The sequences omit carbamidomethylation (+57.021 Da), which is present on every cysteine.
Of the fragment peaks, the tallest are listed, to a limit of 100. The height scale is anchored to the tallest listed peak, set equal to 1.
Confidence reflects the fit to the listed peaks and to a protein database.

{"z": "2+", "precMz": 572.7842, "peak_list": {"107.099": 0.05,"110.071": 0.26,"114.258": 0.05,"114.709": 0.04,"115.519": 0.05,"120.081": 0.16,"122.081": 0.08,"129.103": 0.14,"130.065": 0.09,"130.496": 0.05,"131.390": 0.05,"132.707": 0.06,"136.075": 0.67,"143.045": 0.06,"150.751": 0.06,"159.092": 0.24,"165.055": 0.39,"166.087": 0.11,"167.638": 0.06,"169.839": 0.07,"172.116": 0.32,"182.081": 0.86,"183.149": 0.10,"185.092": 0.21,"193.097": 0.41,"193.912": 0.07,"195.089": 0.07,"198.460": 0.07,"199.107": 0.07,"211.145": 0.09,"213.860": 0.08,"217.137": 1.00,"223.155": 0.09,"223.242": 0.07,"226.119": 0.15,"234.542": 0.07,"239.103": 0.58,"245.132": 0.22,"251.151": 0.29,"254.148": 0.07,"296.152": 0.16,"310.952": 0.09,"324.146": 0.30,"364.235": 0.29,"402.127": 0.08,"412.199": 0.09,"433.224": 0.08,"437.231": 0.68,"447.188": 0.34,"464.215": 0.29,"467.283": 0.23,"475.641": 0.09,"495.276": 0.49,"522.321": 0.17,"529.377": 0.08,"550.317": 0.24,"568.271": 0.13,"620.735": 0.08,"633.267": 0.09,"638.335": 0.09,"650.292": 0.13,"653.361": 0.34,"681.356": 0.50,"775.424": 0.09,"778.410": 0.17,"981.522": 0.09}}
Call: MLIHWPQGY (firm)
Modifications: none | Molecular formula: C55H77N13O12S | Theoretical neutral mass: 1143.5535 Da | Mass error: +0.3 ppm | Intensity explained: 67% | Bond coverage: 6 of 8 | Source protein: NADP-dependent oxidoreductase domain-containing protein (CELE_Y39G8B.1, Q9NAI5) | Location: 108-116 | Precursor neutral mass: 1143.554 Da | Residues the ladder does not order: M1-L2, I3-H4
Fragment annotation:
- 110.071: imm(H)
- 136.075: imm(Y)
- 159.092: imm(W)
- 182.081: y(1)
- 217.137: a(2)
- 223.155: int(IH-CO)
- 226.119: int(PQ)
- 239.103: y(2)
- 245.132: b(2)
- 251.151: int(IH)
- 296.152: int(HW-CO)
- 324.146: int(HW)
- 364.235: int(LIH)
- 412.199: int(WPQ)
- 437.231: int(IHW)
- 447.188: y(4)-NH3
- 464.215: y(4)
- 467.283: a(4)
- 495.276: b(4)
- 550.317: int(LIHW)
- 633.267: y(5)-NH3
- 650.292: y(5)
- 653.361: a(5)
- 681.356: b(5)
- 778.410: b(6)

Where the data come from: This sample is of Caenorhabditis elegans origin. Sample details: strain: syp-4::ha(ie29); gfp::cosa-1(meIs8); genotype: HA-tagged SYP-4, GFP-tagged COSA-1; material: meiotic nuclei from germline; time: young adult (48 hours after L1); medium: peptone-enriched nematode growth medium with E. coli OP50; treatment: bait: anti-HA antibody (SYP-4::HA); extract: anti-HA immunoprecipitation, in-gel digestion. The proteins underwent chymotrypsin digestion.